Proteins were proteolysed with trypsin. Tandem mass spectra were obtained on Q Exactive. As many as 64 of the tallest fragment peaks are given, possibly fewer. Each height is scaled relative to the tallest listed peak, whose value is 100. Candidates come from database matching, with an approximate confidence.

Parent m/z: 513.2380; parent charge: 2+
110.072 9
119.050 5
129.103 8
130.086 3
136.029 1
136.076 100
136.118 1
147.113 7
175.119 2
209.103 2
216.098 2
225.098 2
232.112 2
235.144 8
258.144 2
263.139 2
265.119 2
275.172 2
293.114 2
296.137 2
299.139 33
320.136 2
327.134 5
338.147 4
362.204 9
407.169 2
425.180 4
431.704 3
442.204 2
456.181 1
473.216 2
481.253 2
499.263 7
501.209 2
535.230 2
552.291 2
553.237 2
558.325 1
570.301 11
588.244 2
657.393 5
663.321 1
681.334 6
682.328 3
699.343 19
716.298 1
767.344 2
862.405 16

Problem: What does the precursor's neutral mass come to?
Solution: 1024.461 Da = 2 × (m/z − 1.00728).

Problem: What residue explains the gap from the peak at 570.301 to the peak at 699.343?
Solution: The spacing comes out at 129.042. That corresponds to glutamate (E), residue mass 129.043.

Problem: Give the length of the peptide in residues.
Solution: 8 residues.

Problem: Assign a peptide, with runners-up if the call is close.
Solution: YYEAHSQK (prob. 0.99)

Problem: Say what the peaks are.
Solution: 110.072 [imm H], 129.103 [y1-H2O], 130.086 [y1-NH3], 136.076 [imm Y], 147.113 [y1], 209.103 [internal-AH], 216.098 [internal-SQ], 225.098 [internal-HS], 258.144 [y2-NH3], 265.119 [internal-YE-CO], 275.172 [y2], 293.114 [internal-YE], 296.137 [internal-AHS], 299.139 [a2], 320.136 [internal-EAH-H2O], 327.134 [b2], 338.147 [internal-EAH], 362.204 [y3], 425.180 [internal-EAHS], 431.704 [y7++], 456.181 [b3], 481.253 [y4-H2O], 499.263 [y4], 501.209 [internal-YEAH], 552.291 [y5-H2O], 570.301 [y5], 681.334 [y6-H2O], 699.343 [y6], 862.405 [y7]

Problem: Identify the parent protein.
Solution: VWFA domain-containing protein (BKP66_07500, A0AAP7N9P6), residues 207 to 214; the same sequence is also encoded elsewhere (other genes: 1).

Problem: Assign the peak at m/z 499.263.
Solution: The ion observed at m/z 499.263 is y4. It represents the last 4 residues (HSQK), charge 1+.